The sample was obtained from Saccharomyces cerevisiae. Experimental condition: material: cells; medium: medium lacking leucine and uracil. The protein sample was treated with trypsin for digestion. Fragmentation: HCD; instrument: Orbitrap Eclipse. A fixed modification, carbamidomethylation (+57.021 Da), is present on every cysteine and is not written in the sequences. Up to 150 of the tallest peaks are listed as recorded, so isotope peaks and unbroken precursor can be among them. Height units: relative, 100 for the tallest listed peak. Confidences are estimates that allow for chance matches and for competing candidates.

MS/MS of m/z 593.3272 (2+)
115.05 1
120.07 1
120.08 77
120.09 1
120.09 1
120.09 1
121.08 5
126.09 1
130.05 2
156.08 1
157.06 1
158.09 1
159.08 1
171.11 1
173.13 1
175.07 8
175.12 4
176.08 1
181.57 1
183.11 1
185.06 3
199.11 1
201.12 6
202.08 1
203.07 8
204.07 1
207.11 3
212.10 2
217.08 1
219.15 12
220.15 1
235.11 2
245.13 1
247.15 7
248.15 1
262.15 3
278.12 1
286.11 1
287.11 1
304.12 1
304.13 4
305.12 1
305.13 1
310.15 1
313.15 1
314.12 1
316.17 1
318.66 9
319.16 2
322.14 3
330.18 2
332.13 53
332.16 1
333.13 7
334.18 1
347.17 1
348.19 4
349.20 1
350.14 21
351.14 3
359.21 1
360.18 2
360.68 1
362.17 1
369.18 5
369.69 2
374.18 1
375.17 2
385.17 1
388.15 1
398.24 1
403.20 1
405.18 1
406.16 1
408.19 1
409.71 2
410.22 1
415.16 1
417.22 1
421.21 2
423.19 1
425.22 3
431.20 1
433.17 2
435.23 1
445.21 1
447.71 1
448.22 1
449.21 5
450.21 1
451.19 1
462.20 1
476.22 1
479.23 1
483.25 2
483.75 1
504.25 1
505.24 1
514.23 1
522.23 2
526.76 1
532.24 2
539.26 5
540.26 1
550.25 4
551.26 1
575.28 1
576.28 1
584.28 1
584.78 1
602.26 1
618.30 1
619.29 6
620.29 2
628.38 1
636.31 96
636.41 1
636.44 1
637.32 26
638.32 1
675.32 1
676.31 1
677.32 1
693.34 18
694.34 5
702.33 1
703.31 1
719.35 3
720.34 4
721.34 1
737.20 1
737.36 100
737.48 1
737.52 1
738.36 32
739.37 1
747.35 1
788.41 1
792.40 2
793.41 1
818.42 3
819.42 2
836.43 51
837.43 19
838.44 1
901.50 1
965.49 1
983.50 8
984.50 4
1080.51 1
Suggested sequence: LNK(ac)CGVISPR (prob. 0.40) / (ac)-LNKCGVISPR (prob. 0.15)
Precursor neutral mass: 1184.640 Da
Ion assignments (first sequence): y1 175.12, y3 359.21, y6 628.38, y7 788.41, b3 398.24, y1-NH3 158.09, K(ac)-NH3 immonium 126.09